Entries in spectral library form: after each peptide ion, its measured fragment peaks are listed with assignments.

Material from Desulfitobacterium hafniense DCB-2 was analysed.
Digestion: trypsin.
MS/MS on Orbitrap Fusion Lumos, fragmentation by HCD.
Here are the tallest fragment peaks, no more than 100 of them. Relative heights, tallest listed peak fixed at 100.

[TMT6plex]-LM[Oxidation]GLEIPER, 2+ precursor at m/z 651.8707
pic 102.055 / 1.3 immonium E
pic 116.071 / 1.8
pic 136.076 / 1.1
pic 158.093 / 3.1 y1-NH3
pic 173.150 / 1.4
pic 175.120 / 27.3 y1
pic 176.160 / 1.1
pic 178.254 / 1.8
pic 186.154 / 1.7
pic 188.160 / 2.2
pic 199.108 / 4.1
pic 202.181 / 1.2
pic 203.184 / 1.6
pic 213.088 / 1.0
pic 226.119 / 1.6
pic 227.104 / 6.6
pic 230.171 / 27.1 cleaved tag
pic 243.135 / 1.4
pic 244.130 / 2.8
pic 254.151 / 1.5
pic 260.206 / 1.5
pic 269.126 / 2.2
pic 273.214 / 3.7
pic 287.136 / 2.8 y2-NH3
pic 300.157 / 1.1 internal GLE
pic 315.261 / 18.7 a1
pic 341.184 / 2.1
pic 343.256 / 11.8 b1
pic 366.179 / 1.9
pic 376.278 / 2.9
pic 383.194 / 3.0
pic 384.190 / 22.3 y3-NH3
pic 399.200 / 1.8
pic 401.216 / 11.8 y3
pic 426.293 / 3.4 b2-CH4SO
pic 430.252 / 1.7
pic 477.326 / 2.1
pic 483.315 / 5.8 b3-CH4SO
pic 490.292 / 1.3 b2
pic 496.281 / 1.2
pic 497.275 / 2.5 y4-NH3
pic 501.290 / 3.3
pic 514.301 / 20.7 y4
pic 520.790 / 1.6
pic 547.314 / 2.7 b3
pic 548.822 / 2.3
pic 550.297 / 1.2
pic 556.801 / 2.5
pic 568.313 / 1.3
pic 568.405 / 4.3
pic 574.380 / 4.7
pic 578.329 / 4.1
pic 584.832 / 12.5
pic 596.400 / 9.0 b4-CH4SO
pic 598.849 / 2.4
pic 610.866 / 1.6
pic 619.872 / 100.0 p-CH4SO²⁺
pic 632.403 / 1.5 a4
pic 636.359 / 1.6
pic 643.344 / 2.4 y5
pic 644.359 / 5.3
pic 655.364 / 1.0
pic 660.398 / 2.7 b4
pic 664.354 / 7.5
pic 697.354 / 1.2
pic 697.448 / 7.9
pic 725.443 / 37.3 b5-CH4SO
pic 756.428 / 1.4 y6
pic 761.446 / 1.4 a5
pic 774.417 / 1.1
pic 777.438 / 4.7
pic 789.441 / 10.9 b5
pic 810.532 / 3.7
pic 813.450 / 12.5 y7
pic 838.527 / 12.9 b6-CH4SO
pic 839.429 / 1.9
pic 868.455 / 1.7
pic 870.471 / 8.2
pic 874.531 / 1.0 a6
pic 896.487 / 21.4 y8-CH4SO
pic 902.526 / 3.5 b6
pic 925.478 / 2.1
pic 939.494 / 2.0
pic 1009.571 / 8.0
pic 1011.531 / 1.2
pic 1036.629 / 1.6
pic 1063.583 / 2.2
pic 1064.619 / 4.1 b8-CH4SO
pic 1066.593 / 2.3
pic 1080.608 / 19.4
pic 1081.608 / 23.5
pic 1083.618 / 18.2
pic 1144.608 / 1.2
pic 1145.607 / 1.7
pic 1147.617 / 1.2
How sure: 0.99

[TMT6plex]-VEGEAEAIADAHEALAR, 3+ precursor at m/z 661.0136
pic 101.717 / 1.5
pic 102.055 / 13.6 immonium E
pic 110.072 / 22.4 immonium H
pic 157.134 / 7.4 internal AI-CO
pic 158.093 / 3.8 y1-NH3
pic 159.077 / 1.8 internal EG-CO
pic 173.093 / 2.5 internal EA-CO
pic 175.120 / 18.7 y1
pic 181.109 / 3.6 internal AH-CO
pic 183.077 / 1.7 internal EA-H2O
pic 185.129 / 5.2 internal AI
pic 187.072 / 4.4 internal EG
pic 192.078 / 2.1
pic 201.088 / 13.5 internal EA
pic 209.104 / 8.2 internal AH
pic 229.131 / 5.0 y2-NH3
pic 230.171 / 10.4 cleaved tag
pic 239.115 / 2.7 internal HE-CO
pic 246.157 / 5.2 y2
pic 249.099 / 1.9 internal HE-H2O
pic 258.110 / 1.5 internal GEA
pic 267.110 / 6.9 internal HE
pic 272.125 / 2.0 internal AEA
pic 296.162 / 1.6 internal EAI-H2O
pic 298.105 / 1.3
pic 300.157 / 3.1 internal IAD
pic 301.245 / 5.6 a1
pic 306.121 / 1.4
pic 314.173 / 2.1 internal EAI
pic 320.137 / 3.3 internal AHE-H2O
pic 322.678 / 1.6
pic 324.132 / 4.1 internal DAH
pic 329.240 / 10.7 b1
pic 330.684 / 1.6
pic 338.148 / 8.1 internal AHE
pic 342.215 / 2.2 y3-NH3
pic 348.695 / 18.7 y6²⁺
pic 358.197 / 4.1
pic 359.242 / 5.0 y3
pic 366.695 / 1.4
pic 367.174 / 3.3
pic 384.214 / 6.1 y7²⁺
pic 395.169 / 4.2 internal ADAH
pic 409.185 / 3.9 internal AHEA
pic 422.719 / 5.3
pic 430.280 / 29.8 y4
pic 441.727 / 3.7 y8²⁺
pic 451.232 / 2.7 internal HEAL
pic 453.175 / 4.4 internal DAHE
pic 458.237 / 2.9
pic 458.284 / 15.3 b2
pic 477.246 / 6.1 y9²⁺
pic 496.218 / 1.9
pic 515.306 / 12.6 b3
pic 522.270 / 4.2
pic 524.213 / 11.0
pic 533.789 / 2.0 y10²⁺
pic 541.312 / 3.9 y5-H2O
pic 559.323 / 40.1 y5
pic 569.307 / 1.7 y11²⁺
pic 593.307 / 1.8
pic 595.250 / 7.2
pic 616.354 / 11.5 a4
pic 626.339 / 1.7 b4-H2O
pic 637.297 / 4.5
pic 643.346 / 2.2
pic 644.349 / 69.3 b4
pic 679.357 / 2.7 y6-NH3
pic 687.392 / 8.1 a5
pic 696.382 / 28.4 y6
pic 708.335 / 8.0
pic 714.385 / 1.9
pic 715.387 / 65.3 b5
pic 750.394 / 1.6 y7-NH3
pic 767.420 / 42.8 y7
pic 776.383 / 1.9 b13²⁺
pic 776.884 / 2.4 b13²⁺ M+1
pic 779.372 / 3.5
pic 816.435 / 15.1 a6
pic 826.419 / 1.9 b6-H2O
pic 843.429 / 3.0
pic 844.430 / 100.0 b6
pic 865.423 / 3.0 y8-NH3
pic 869.462 / 1.4
pic 882.447 / 36.8 y8
pic 887.472 / 8.1 a7
pic 897.457 / 3.3 b7-H2O
pic 914.466 / 2.4
pic 915.467 / 80.9 b7
pic 935.474 / 3.0 y9-H2O
pic 936.464 / 2.8 y9-NH3
pic 953.485 / 58.5 y9
pic 1000.558 / 1.7 a8
pic 1028.552 / 7.8 b8
pic 1066.569 / 14.0 y10
pic 1099.589 / 2.6 b9
pic 1137.607 / 8.1 y11
pic 1214.616 / 10.2 b10
pic 1266.649 / 2.1 y12
pic 1285.654 / 3.7 b11
How sure: 0.99

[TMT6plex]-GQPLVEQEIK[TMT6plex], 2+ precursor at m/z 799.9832
pic 101.136 / 3.2
pic 101.182 / 3.3
pic 102.055 / 7.0 immonium E
pic 102.630 / 3.9
pic 103.519 / 4.0
pic 110.072 / 21.9
pic 111.644 / 3.7
pic 115.087 / 6.6
pic 124.275 / 3.9
pic 136.076 / 10.0
pic 146.186 / 4.9
pic 148.378 / 4.6
pic 161.680 / 4.7
pic 165.061 / 5.0
pic 166.929 / 6.6
pic 169.811 / 4.3
pic 170.446 / 5.3
pic 173.150 / 7.9
pic 173.672 / 5.2
pic 175.120 / 23.3
pic 175.528 / 5.3
pic 178.248 / 12.5
pic 178.254 / 74.2
pic 181.468 / 6.0
pic 183.150 / 10.4
pic 186.153 / 6.4
pic 188.160 / 7.6
pic 197.020 / 5.3
pic 198.723 / 6.3
pic 211.145 / 8.6
pic 218.335 / 5.6
pic 220.083 / 5.7
pic 226.119 / 6.8
pic 229.167 / 6.1
pic 230.171 / 100.0 cleaved tag
pic 240.099 / 6.6
pic 248.054 / 6.2
pic 259.197 / 8.1 a1
pic 281.121 / 5.9
pic 287.193 / 38.1 b1
pic 289.207 / 8.1
pic 291.093 / 6.4
pic 299.414 / 5.7
pic 304.219 / 12.4
pic 331.236 / 6.6
pic 344.259 / 6.3
pic 360.282 / 6.9
pic 369.142 / 6.2
pic 376.277 / 36.1 y1
pic 387.257 / 38.6 a2
pic 415.252 / 55.0 b2
pic 459.261 / 7.7
pic 487.254 / 6.0
pic 489.362 / 23.3 y2
pic 514.356 / 7.1
pic 543.048 / 5.6
pic 558.327 / 12.4
pic 581.304 / 6.6
pic 583.013 / 5.7
pic 597.395 / 20.2 a4
pic 618.405 / 17.0 y3
pic 625.390 / 36.8 b4
pic 696.466 / 11.2 a5
pic 724.456 / 16.3 b5
pic 729.437 / 7.4 y4-NH3
pic 746.428 / 16.8
pic 758.417 / 7.5
pic 759.422 / 17.1
pic 824.413 / 8.3
pic 853.502 / 15.6 b6
pic 875.510 / 16.5 y5
pic 974.580 / 11.3 y6
pic 981.563 / 17.6 b7
pic 1020.506 / 6.8
pic 1110.609 / 15.3 b8
pic 1149.601 / 7.7
pic 1184.713 / 34.1 y8
pic 1223.688 / 8.7 b9
pic 1333.718 / 9.7
pic 1334.724 / 14.2
pic 1440.833 / 14.3
pic 1443.835 / 9.6
How sure: 0.99

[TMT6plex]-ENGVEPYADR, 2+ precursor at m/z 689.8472
pic 102.055 / 2.7 immonium E
pic 112.087 / 3.7 immonium R-NH3
pic 115.087 / 2.5
pic 116.071 / 5.2
pic 135.727 / 1.4
pic 136.076 / 9.0 immonium Y
pic 157.109 / 1.9 y1-H2O
pic 158.057 / 2.5
pic 158.093 / 10.9 y1-NH3
pic 172.072 / 2.3 internal NG
pic 173.150 / 1.5
pic 175.120 / 78.8 y1
pic 176.160 / 2.5
pic 178.250 / 2.4
pic 186.154 / 2.7
pic 187.072 / 2.0 internal AD
pic 188.160 / 4.8
pic 209.093 / 1.7 internal EP-H2O
pic 212.104 / 1.8
pic 227.104 / 1.5 internal EP
pic 230.115 / 2.1
pic 230.171 / 31.8 cleaved tag
pic 233.129 / 17.7 internal PY-CO
pic 235.109 / 2.0 internal YA
pic 255.110 / 3.2
pic 256.094 / 1.4
pic 261.124 / 12.7 internal PY
pic 271.141 / 3.1 internal NGV
pic 273.120 / 11.4 y2-NH3
pic 290.147 / 4.5 y2
pic 315.178 / 2.4
pic 326.147 / 1.9
pic 331.220 / 15.9 a1
pic 332.162 / 9.4 internal PYA
pic 337.152 / 1.4
pic 344.159 / 10.9 y3-NH3
pic 350.136 / 3.4 internal YAD
pic 359.215 / 21.1 b1
pic 361.185 / 5.1 y3
pic 372.157 / 2.5
pic 376.242 / 2.4
pic 379.700 / 1.4
pic 400.185 / 1.6 internal NGVE
pic 443.194 / 2.0
pic 445.263 / 5.5 a2
pic 447.189 / 12.3 internal PYAD
pic 464.216 / 4.2
pic 465.200 / 1.4
pic 473.258 / 12.8 b2
pic 502.285 / 5.0 a3
pic 507.222 / 4.4 y4-NH3
pic 524.249 / 2.7 y4
pic 530.280 / 39.0 b3
pic 561.269 / 5.7
pic 584.327 / 2.9
pic 586.264 / 1.8
pic 587.248 / 1.7
pic 601.354 / 31.6 a4
pic 603.291 / 2.4 y5-H2O
pic 604.275 / 18.3 y5-NH3
pic 612.322 / 1.7 b4-NH3
pic 621.302 / 76.9 y5
pic 628.364 / 1.9
pic 629.349 / 45.2 b4
pic 680.841 / 6.0 p-H2O²⁺
pic 681.333 / 11.2 p-NH3²⁺
pic 713.371 / 1.5
pic 714.402 / 2.2
pic 730.397 / 19.6 a5
pic 732.334 / 2.9 y6-H2O
pic 733.318 / 2.2 y6-NH3
pic 740.382 / 2.4 b5-H2O
pic 741.365 / 5.0 b5-NH3
pic 750.345 / 7.2 y6
pic 758.391 / 100.0 b5
pic 849.413 / 4.3 y7
pic 855.445 / 5.4 b6
pic 906.435 / 15.3 y8
pic 986.426 / 2.0
pic 990.513 / 10.2 a7
pic 1000.498 / 1.4 b7-H2O
pic 1002.471 / 1.4 y9-H2O
pic 1003.451 / 8.3 y9-NH3
pic 1018.509 / 11.7 b7
pic 1020.478 / 31.8 y9
pic 1047.445 / 1.5
pic 1061.551 / 1.5 a8
pic 1089.545 / 4.9 b8
pic 1131.510 / 3.4
pic 1132.497 / 1.7
pic 1149.521 / 11.9
pic 1187.542 / 1.9 b9-NH3
pic 1202.548 / 1.6
pic 1203.534 / 10.3
pic 1204.564 / 17.8 b9
pic 1206.543 / 7.3
pic 1220.558 / 47.4
pic 1221.557 / 57.5
pic 1223.568 / 27.2
pic 1224.566 / 32.5
How sure: 0.99

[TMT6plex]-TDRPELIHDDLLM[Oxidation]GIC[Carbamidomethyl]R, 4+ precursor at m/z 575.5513
pic 102.055 / 2.2 immonium E
pic 110.072 / 26.1 immonium H
pic 133.044 / 3.0 immonium C(cam)
pic 136.076 / 8.9
pic 143.118 / 2.1
pic 171.150 / 2.3
pic 173.129 / 2.5
pic 175.120 / 7.9 y1
pic 178.254 / 2.3
pic 180.103 / 3.0
pic 201.124 / 5.3 internal DL-CO
pic 229.119 / 2.1 internal DL
pic 230.171 / 10.8 cleaved tag
pic 243.135 / 2.2 internal EL
pic 253.094 / 4.2 internal HD
pic 294.651 / 4.4
pic 301.678 / 5.1 b3²⁺
pic 318.125 / 11.6 y2-NH3
pic 335.151 / 6.8 y2
pic 350.111 / 3.1
pic 368.122 / 8.7 internal HDD
pic 376.278 / 22.0
pic 388.565 / 2.6
pic 397.896 / 9.3 b8³⁺
pic 400.729 / 2.2
pic 401.236 / 3.5
pic 410.198 / 2.0
pic 410.699 / 2.1
pic 412.244 / 4.0
pic 414.726 / 12.3 b5²⁺
pic 436.239 / 19.4 b9³⁺
pic 444.279 / 2.1
pic 446.247 / 6.7 b2
pic 447.315 / 41.8
pic 448.236 / 3.5 y3
pic 450.586 / 3.6
pic 457.271 / 7.7
pic 463.273 / 2.0
pic 468.578 / 3.6
pic 470.776 / 2.1
pic 471.269 / 16.4 b6²⁺
pic 472.274 / 17.2
pic 474.247 / 2.2
pic 474.581 / 100.0 b10³⁺
pic 481.206 / 2.4 internal IHDD
pic 488.231 / 2.3 y4-NH3
pic 490.321 / 3.7
pic 496.941 / 4.0
pic 502.944 / 2.6
pic 505.257 / 32.7 y4
pic 512.276 / 4.1 b11³⁺
pic 513.814 / 20.4
pic 515.242 / 2.3
pic 527.811 / 46.8 b7²⁺
pic 546.384 / 26.6
pic 559.552 / 2.7 p-CH4SO⁴⁺
pic 561.271 / 7.7
pic 561.359 / 3.6
pic 571.268 / 2.9
pic 582.343 / 4.4
pic 585.323 / 3.1 b3-NH3
pic 588.295 / 47.8 y5-CH4SO
pic 596.341 / 10.2 b8²⁺
pic 635.338 / 6.9
pic 645.453 / 9.7
pic 652.293 / 19.5 y5
pic 653.855 / 14.3 b9²⁺
pic 675.376 / 3.8
pic 687.391 / 2.7
pic 701.379 / 21.9 y6-CH4SO
pic 702.858 / 3.6 b10-NH3²⁺
pic 711.368 / 76.8 b10²⁺
pic 750.366 / 20.9
pic 753.913 / 4.8
pic 765.378 / 5.0 y6
pic 767.910 / 9.1 b11²⁺
pic 774.496 / 7.1
pic 809.403 / 2.2
pic 811.419 / 3.3 b5-NH3
pic 814.464 / 7.3 y7-CH4SO
pic 819.388 / 16.6
pic 820.390 / 19.0
pic 828.445 / 3.1 b5
pic 837.398 / 25.9
pic 838.401 / 26.5
pic 869.496 / 4.4
pic 922.487 / 2.4
pic 923.491 / 3.8
pic 929.491 / 3.7 y8-CH4SO
pic 933.474 / 2.0
pic 941.530 / 5.3 b6
pic 950.483 / 6.1
pic 951.486 / 7.8
pic 976.490 / 2.0
pic 1026.619 / 5.0 a7
pic 1044.518 / 2.9 y9-CH4SO
pic 1054.614 / 5.2 b7
pic 1079.526 / 10.8
pic 1080.529 / 18.9
pic 1264.601 / 2.8
How sure: 0.99

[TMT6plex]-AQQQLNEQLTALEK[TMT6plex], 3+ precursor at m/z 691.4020
pic 101.071 / 8.4 immonium Q
pic 102.055 / 4.5 immonium E
pic 110.072 / 6.6
pic 120.081 / 5.2
pic 136.076 / 12.9
pic 145.098 / 4.7 internal TA-CO
pic 157.134 / 3.5
pic 173.093 / 3.3 internal TA
pic 173.150 / 4.6
pic 175.120 / 7.8
pic 178.251 / 25.3
pic 178.257 / 4.6
pic 187.145 / 3.1 internal LT-CO
pic 197.129 / 11.8 internal LT-H2O
pic 214.156 / 3.5 internal QL-CO
pic 215.140 / 7.9 internal LT
pic 216.099 / 7.9 internal NE-CO
pic 223.651 / 3.3
pic 225.124 / 4.7 internal LE-H2O
pic 226.083 / 8.8 internal NE-H2O
pic 228.135 / 6.4 internal LN
pic 230.171 / 36.5 cleaved tag
pic 230.178 / 17.1
pic 240.099 / 23.6 internal EQ-H2O
pic 242.151 / 4.2 internal QL
pic 243.135 / 4.5 internal LE
pic 244.094 / 18.0 internal NE
pic 257.126 / 3.5 internal QQ
pic 258.110 / 5.0 internal EQ
pic 268.167 / 3.8
pic 270.146 / 3.4
pic 270.655 / 3.2
pic 273.213 / 3.2 a1
pic 279.169 / 13.8
pic 287.682 / 10.6
pic 301.208 / 7.8 b1
pic 301.215 / 5.2
pic 308.162 / 6.8
pic 325.188 / 5.9 internal QLT-H2O
pic 326.172 / 3.2
pic 334.685 / 6.0
pic 343.199 / 18.8 internal QLT
pic 343.215 / 3.3
pic 343.255 / 3.4
pic 355.126 / 4.2
pic 357.179 / 6.9 internal LNE
pic 360.202 / 3.6
pic 368.716 / 4.5
pic 372.153 / 7.6 internal NEQ
pic 376.279 / 52.2 y1
pic 399.741 / 8.3
pic 401.273 / 3.1 a2
pic 429.271 / 31.9 b2
pic 433.299 / 9.4
pic 446.297 / 9.2
pic 450.200 / 3.6
pic 473.331 / 8.6
pic 487.312 / 5.3 y2-H2O
pic 496.280 / 3.7
pic 505.323 / 59.8 y2
pic 521.284 / 28.2
pic 523.346 / 7.4
pic 529.335 / 10.0 a3
pic 532.369 / 4.7
pic 557.331 / 43.4 b3
pic 571.343 / 5.3
pic 572.796 / 8.2
pic 574.356 / 10.0
pic 612.332 / 3.8
pic 618.408 / 56.3 y3
pic 631.827 / 4.1
pic 652.390 / 12.4
pic 657.393 / 17.3 a4
pic 668.362 / 5.9 b4-NH3
pic 685.389 / 100.0 b4
pic 689.445 / 44.6 y4
pic 765.476 / 3.0
pic 770.479 / 12.5 a5
pic 790.493 / 52.8 y5
pic 796.454 / 3.7
pic 797.465 / 3.9
pic 798.473 / 55.2 b5
pic 815.496 / 3.4
pic 884.524 / 3.1 a6
pic 895.493 / 4.0 b6-NH3
pic 903.578 / 15.6 y6
pic 912.517 / 32.0 b6
pic 931.523 / 3.5
pic 1013.562 / 6.7 a7
pic 1024.538 / 3.3 b7-NH3
pic 1031.634 / 3.4 y7
pic 1041.560 / 35.3 b7
pic 1058.589 / 7.3
pic 1141.624 / 5.3 a8
pic 1152.599 / 7.0 b8-NH3
pic 1160.676 / 3.1 y8
pic 1169.618 / 21.1 b8
pic 1223.656 / 9.4
pic 1226.666 / 4.4
pic 1227.669 / 4.4
How sure: 0.99